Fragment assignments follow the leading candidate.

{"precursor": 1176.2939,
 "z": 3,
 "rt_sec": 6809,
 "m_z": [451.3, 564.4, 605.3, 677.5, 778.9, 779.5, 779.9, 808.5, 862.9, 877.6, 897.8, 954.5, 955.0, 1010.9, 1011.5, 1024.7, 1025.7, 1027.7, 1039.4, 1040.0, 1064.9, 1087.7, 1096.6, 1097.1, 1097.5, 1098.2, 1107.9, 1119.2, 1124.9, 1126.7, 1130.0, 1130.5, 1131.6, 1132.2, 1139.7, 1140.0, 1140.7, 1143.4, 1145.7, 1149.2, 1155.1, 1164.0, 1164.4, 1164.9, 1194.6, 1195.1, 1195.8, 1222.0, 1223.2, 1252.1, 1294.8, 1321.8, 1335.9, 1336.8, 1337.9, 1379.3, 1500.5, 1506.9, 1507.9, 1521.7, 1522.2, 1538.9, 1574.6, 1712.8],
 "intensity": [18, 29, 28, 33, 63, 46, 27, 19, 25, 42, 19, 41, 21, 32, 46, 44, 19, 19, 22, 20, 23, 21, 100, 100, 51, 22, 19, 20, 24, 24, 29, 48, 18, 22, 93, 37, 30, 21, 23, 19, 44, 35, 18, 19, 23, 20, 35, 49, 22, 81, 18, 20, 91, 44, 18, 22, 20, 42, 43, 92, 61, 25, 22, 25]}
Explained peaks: y(1) 451.3, y(2) 564.4, y(3) 677.5, y(5) 877.6, y(6) 1024.7, y(7) 1139.7, y(9) 1335.9, y(11) 1506.9, b(4) 808.5, b(12)++ 862.9, b(13)++ 897.8, b(14)++ 954.5, b(15)++ 1011.5, b(16)++ 1039.4, b(17)++ 1096.6, b(19)++ 1194.6, b(20)++ 1252.1, b(25)++ 1538.9, b(17)-H2O++ 1087.7, y(6) M+1 1025.7, y(9) M+1 1336.8, y(11) M+1 1507.9
Assignment: (+304.21)-ENFLHM(+15.99)SVQSDDALLGNPVN(+0.98)FTVILK(+304.21), probability 95%
Modifications: a TMTpro tag on the N-terminus, oxidation on M6, deamidation on N20 and a TMTpro tag on K26
Theoretical neutral mass: 3525.8675 Da
Precursor error: -2.1 ppm
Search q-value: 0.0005
Neutral mass: 3525.860 Da
Order taken from the database: E1-L4, H5-D12, P18-V19, T22-V23

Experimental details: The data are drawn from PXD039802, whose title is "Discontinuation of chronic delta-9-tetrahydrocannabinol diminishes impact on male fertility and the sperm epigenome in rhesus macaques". Biological source: Macaca mulatta. Sample details: run type: fraction series; material: seminal fluid; mixed conditions: pre-THC, moderate THC, heavy THC and post-discontinuation samples plus pooled reference. The digesting enzyme was trypsin. Run on Orbitrap Fusion. Fragment tolerance: 0.5 m/z.